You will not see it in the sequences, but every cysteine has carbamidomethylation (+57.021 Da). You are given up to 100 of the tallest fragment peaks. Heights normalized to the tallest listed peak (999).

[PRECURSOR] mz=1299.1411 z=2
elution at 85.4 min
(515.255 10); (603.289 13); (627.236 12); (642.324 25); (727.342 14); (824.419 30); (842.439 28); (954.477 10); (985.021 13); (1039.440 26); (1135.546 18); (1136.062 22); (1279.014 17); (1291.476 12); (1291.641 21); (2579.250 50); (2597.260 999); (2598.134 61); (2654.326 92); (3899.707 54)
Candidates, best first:
1. QISPM(ox)GLVQPAAAVVYDYYNPER, 0.60
2. something else, 0.40
Peak assignments:
515.255	y4
842.439	b8
824.419	b8-H2O
2597.260	parent

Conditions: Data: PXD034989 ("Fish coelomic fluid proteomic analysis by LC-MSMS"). The peptides come from proteins digested with trypsin. Tandem mass spectra were obtained on timsTOF Pro.